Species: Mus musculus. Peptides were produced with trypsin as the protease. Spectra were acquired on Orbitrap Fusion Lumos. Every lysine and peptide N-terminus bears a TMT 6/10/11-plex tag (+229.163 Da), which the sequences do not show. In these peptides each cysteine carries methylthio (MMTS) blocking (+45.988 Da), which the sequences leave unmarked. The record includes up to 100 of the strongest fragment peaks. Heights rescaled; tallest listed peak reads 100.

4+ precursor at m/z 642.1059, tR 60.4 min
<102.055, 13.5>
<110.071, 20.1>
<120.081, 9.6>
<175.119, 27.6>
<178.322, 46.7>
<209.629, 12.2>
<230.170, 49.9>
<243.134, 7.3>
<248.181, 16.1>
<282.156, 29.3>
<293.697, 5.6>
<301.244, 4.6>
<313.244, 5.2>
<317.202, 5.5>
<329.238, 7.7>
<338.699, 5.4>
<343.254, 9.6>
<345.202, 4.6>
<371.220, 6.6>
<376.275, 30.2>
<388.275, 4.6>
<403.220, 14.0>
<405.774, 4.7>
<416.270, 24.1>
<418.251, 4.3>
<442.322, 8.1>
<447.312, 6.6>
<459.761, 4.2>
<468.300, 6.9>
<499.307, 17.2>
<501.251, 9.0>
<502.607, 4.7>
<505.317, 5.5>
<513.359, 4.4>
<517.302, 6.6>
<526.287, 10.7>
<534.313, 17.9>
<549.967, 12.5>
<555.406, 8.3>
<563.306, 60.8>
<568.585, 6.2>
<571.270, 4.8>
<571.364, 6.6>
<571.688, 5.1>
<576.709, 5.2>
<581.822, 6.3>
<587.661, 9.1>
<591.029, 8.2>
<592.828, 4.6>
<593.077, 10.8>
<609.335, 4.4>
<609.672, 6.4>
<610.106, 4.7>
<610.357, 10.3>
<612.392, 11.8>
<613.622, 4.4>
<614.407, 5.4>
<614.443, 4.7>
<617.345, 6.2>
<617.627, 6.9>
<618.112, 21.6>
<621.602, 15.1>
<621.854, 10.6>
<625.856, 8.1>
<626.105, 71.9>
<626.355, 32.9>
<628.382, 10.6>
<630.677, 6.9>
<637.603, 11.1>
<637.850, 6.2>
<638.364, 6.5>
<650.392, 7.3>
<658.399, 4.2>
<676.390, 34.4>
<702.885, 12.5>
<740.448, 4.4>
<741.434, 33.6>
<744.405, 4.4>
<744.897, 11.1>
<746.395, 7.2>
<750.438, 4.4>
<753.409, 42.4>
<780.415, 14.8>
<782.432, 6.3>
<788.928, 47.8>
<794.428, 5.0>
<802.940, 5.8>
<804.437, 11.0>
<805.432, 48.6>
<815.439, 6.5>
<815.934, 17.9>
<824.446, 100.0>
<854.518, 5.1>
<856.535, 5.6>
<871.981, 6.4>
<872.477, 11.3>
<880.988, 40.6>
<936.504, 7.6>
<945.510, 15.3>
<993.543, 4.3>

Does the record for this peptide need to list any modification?
Yes. Modification list: oxidation on M3 and deamidation on Q5.

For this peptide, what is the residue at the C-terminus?
Arginine, symbol R.

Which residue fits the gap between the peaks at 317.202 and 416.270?
The gap is 99.068, which matches valine (V), residue mass 99.068.

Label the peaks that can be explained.
m/z 175.119: y1
m/z 418.251: y3
m/z 209.629: y3 2+
m/z 517.302: y6 2+
m/z 345.202: y6 3+
m/z 581.822: y7 2+
m/z 638.364: y8 2+
m/z 702.885: y9 2+
m/z 753.409: y10 2+
m/z 502.607: y10 3+
m/z 788.928: y11 2+
m/z 526.287: y11 3+
m/z 824.446: y12 2+
m/z 549.967: y12 3+
m/z 880.988: y13 2+
m/z 587.661: y13 3+
m/z 945.510: y14 2+
m/z 630.677: y14 3+
m/z 317.202: b1
m/z 416.270: b2
m/z 563.306: b3
m/z 676.390: b4
m/z 805.432: b5
m/z 744.405: y10-H2O 2+
m/z 744.897: y10-NH3 2+
m/z 780.415: y11-NH3 2+
m/z 815.439: y12-H2O 2+
m/z 815.934: y12-NH3 2+
m/z 871.981: y13-H2O 2+
m/z 872.477: y13-NH3 2+
m/z 936.504: y14-H2O 2+
m/z 993.543: y15-NH3 2+
m/z 499.307: b3-CH4SO
m/z 612.392: b4-CH4SO
m/z 741.434: b5-CH4SO
m/z 854.518: b6-CH4SO
m/z 388.275: a2
m/z 626.105: precursor-CH4SO 4+
m/z 637.603: precursor-H2O 4+
m/z 637.850: precursor-NH3 4+
m/z 243.134: internal LQ[Deamidated]
m/z 102.055: Imm-E
m/z 230.170: cleaved tag
m/z 626.355: precursor-CH4SO 4+ isotope

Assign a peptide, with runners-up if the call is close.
{"SVM[Oxidation]LQ[Deamidated]IAATELEKEESRR": "98%"}